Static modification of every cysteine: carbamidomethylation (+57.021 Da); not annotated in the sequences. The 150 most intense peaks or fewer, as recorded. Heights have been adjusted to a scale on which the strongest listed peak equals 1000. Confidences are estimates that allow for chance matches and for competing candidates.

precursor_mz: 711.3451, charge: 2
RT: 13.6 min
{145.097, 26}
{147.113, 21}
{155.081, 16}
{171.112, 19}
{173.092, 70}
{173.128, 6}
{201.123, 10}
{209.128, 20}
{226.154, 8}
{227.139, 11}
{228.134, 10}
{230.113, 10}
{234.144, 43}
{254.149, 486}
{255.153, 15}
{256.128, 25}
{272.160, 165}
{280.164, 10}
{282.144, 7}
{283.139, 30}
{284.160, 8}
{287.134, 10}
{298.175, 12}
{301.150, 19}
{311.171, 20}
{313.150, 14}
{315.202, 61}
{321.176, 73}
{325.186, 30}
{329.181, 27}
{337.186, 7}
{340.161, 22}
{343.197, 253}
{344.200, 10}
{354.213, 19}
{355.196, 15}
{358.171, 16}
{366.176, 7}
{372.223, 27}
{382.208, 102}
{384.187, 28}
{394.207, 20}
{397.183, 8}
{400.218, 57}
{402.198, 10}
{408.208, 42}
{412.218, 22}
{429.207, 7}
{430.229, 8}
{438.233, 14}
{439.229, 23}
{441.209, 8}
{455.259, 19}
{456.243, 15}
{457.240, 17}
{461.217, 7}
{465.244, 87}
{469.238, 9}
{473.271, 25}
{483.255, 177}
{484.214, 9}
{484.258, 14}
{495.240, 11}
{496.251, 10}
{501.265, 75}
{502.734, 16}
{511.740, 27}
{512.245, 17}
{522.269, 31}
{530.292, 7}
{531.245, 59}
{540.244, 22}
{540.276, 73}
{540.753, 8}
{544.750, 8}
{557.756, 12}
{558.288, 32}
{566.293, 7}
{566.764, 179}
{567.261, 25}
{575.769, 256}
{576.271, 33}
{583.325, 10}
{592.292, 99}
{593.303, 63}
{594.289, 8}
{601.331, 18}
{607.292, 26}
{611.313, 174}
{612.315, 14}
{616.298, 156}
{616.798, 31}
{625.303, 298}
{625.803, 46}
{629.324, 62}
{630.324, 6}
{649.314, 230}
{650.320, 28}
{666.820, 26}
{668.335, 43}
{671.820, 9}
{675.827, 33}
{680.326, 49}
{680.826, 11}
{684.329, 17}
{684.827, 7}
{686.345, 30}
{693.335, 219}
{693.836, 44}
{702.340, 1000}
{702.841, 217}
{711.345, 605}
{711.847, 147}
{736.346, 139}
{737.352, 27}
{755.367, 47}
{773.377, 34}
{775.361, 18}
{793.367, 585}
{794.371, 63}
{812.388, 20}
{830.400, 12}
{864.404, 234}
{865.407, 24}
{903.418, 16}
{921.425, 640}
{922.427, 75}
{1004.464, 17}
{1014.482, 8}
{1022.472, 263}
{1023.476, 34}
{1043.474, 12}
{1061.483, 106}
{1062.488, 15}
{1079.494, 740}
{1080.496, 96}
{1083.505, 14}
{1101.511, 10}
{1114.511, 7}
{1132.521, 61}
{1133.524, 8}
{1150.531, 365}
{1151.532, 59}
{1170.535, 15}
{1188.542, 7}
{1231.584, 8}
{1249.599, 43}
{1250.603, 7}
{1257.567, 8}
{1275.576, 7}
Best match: ATVAGTGAGSGPSSSSK
Estimated confidence: confident
Share of listed intensity explained: 89% | Bonds covered: 16 of 16 | Precursor neutral mass: 1420.676 Da | Stretches of unproven order: none
Peak assignments:
a(2) 145.097
y(1) 147.113
b(2)-H2O 155.081
internal VA 171.112
b(2) 173.092
internal TV-CO 173.128
internal TV 201.123
internal VAG 228.134
internal AGT 230.113
y(2) 234.144
b(3)-H2O 254.149
b(3)-H2O iso1 255.153
b(3) 272.160
internal AGTG 287.134
a(4) 315.202
y(3) 321.176
b(4)-H2O 325.186
internal TVAG 329.181
b(4) 343.197
b(4) iso1 344.200
a(5) 372.223
b(5)-H2O 382.208
y(9)++ 397.183
b(5) 400.218
y(4) 408.208
y(11)++ 461.217
a(6) 473.271
b(6)-H2O 483.255
b(6)-H2O iso1 484.258
y(5) 495.240
b(6) 501.265
y(12)-H2O++ 502.734
y(12)++ 511.740
y(12)++ iso1 512.245
a(7) 530.292
y(13)-H2O++ 531.245
b(7)-H2O 540.276
b(7) 558.288
y(14)-H2O++ 566.764
y(14)-H2O++ iso1 567.261
y(14)++ 575.769
y(14)++ iso1 576.271
y(6) 592.292
a(8) 601.331
b(8)-H2O 611.313
b(8)-H2O iso1 612.315
y(15)-H2O++ 616.298
y(15)-H2O++ iso1 616.798
y(15)++ 625.303
y(15)++ iso1 625.803
b(8) 629.324
b(8) iso1 630.324
y(7) 649.314
y(7) iso1 650.320
y(16)-H2O++ 666.820
b(9)-H2O 668.335
y(16)++ 675.827
b(9) 686.345
prec-H2O++ 702.340
prec-H2O++ iso1 702.841
prec++ 711.345
prec++ iso1 711.847
y(8) 736.346
y(8) iso1 737.352
b(10)-H2O 755.367
b(10) 773.377
y(9)-H2O 775.361
y(9) 793.367
y(9) iso1 794.371
b(11)-H2O 812.388
b(11) 830.400
y(10) 864.404
y(10) iso1 865.407
y(11)-H2O 903.418
y(11) 921.425
y(11) iso1 922.427
y(12)-H2O 1004.464
b(13) 1014.482
y(12) 1022.472
y(12) iso1 1023.476
y(13)-H2O 1061.483
y(13)-H2O iso1 1062.488
y(13) 1079.494
y(13) iso1 1080.496
b(14)-H2O 1083.505
b(14) 1101.511
y(14)-H2O 1132.521
y(14)-H2O iso1 1133.524
y(14) 1150.531
y(14) iso1 1151.532
b(15)-H2O 1170.535
b(15) 1188.542
y(15)-H2O 1231.584
y(15) 1249.599
y(15) iso1 1250.603
b(16)-H2O 1257.567
b(16) 1275.576

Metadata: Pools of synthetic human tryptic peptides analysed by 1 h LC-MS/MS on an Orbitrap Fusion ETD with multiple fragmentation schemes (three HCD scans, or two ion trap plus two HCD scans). Sample details: run type: standard. Which fragmentation method? HCD. The peptides are synthetic standards.